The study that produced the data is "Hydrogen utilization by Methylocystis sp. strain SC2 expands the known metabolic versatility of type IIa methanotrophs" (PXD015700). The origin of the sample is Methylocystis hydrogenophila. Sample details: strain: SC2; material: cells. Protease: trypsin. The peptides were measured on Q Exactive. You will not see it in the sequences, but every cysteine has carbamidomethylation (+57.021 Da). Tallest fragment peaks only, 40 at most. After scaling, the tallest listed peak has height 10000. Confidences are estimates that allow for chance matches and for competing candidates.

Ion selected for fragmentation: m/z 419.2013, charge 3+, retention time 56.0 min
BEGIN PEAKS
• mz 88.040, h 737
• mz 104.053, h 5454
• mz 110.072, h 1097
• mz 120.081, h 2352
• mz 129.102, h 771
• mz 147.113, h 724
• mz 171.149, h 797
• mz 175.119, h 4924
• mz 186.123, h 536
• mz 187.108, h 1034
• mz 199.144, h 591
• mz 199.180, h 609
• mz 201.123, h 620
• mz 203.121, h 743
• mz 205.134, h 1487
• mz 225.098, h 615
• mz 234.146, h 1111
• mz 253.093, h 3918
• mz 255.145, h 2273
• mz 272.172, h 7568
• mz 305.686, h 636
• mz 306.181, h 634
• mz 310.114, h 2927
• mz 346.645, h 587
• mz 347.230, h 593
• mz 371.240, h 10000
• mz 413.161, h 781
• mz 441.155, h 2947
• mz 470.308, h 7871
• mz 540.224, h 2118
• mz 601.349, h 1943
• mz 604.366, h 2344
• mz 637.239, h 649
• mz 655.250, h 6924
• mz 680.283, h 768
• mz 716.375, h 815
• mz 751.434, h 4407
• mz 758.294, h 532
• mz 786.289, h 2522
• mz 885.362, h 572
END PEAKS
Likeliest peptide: DHGMVDMVVPR
P(correct): 0.99
Close rivals: n/a
Modified residues: none; Intensity explained: 78%; Bond coverage: 9 of 10
Assignments: {"a1": 88.040, "Imm-M": 104.053, "Imm-H": 110.072, "int. VV-CO": 171.149, "y1": 175.119, "y3^2": 186.123, "int. VV": 199.144, "a2": 225.098, "b2": 253.093, "y2-NH3": 255.145, "y2": 272.172, "b3": 310.114, "y3": 371.240, "a4": 413.161, "b4": 441.155, "y4": 470.308, "b5": 540.224, "y5": 601.349, "b6-H2O": 637.239, "b6": 655.250, "y6": 716.375, "a7": 758.294, "b7": 786.289, "b8": 885.362}